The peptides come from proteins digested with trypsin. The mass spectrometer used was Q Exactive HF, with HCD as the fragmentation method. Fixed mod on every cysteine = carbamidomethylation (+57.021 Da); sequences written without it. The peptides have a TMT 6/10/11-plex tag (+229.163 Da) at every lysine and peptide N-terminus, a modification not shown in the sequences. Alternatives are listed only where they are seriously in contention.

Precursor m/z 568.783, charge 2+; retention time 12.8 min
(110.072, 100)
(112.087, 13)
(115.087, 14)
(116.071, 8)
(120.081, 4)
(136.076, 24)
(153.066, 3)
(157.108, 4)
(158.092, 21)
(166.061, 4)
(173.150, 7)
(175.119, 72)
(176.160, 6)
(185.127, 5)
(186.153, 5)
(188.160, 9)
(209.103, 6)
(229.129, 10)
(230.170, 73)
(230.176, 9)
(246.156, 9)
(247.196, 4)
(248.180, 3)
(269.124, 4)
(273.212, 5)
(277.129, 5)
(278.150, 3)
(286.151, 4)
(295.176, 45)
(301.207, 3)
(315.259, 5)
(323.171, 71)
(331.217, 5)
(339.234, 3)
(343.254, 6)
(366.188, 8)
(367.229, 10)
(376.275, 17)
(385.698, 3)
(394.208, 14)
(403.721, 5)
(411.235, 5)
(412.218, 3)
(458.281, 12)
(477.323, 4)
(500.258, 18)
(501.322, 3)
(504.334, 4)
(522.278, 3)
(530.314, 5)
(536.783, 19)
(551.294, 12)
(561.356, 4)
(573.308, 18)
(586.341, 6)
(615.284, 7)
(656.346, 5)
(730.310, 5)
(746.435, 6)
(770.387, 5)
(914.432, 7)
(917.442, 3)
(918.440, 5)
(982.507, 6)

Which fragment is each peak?
112.087 -> imm R-NH3 | 157.108 -> y1-H2O | 158.092 -> y1-NH3 | 175.119 -> y1 | 230.170 -> whole tag | 286.151 -> y2-NH3 | 315.259 -> a1 | 343.254 -> b1 | 458.281 -> b2 | 500.258 -> y4-CH4SO | 536.783 -> precursor-CH4SO^2 | 573.308 -> b3 | 615.284 -> y5-CH4SO | 656.346 -> b4-CH4SO | 730.310 -> y6-CH4SO | 770.387 -> b5-CH4SO

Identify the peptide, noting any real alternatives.
LDDM(ox)NQR (90%)

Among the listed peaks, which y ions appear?
y1.

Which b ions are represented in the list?
b1, b2 and b3.

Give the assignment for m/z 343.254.
Assignment for m/z 343.254: b1, i.e. the first residue (L), charge 1+.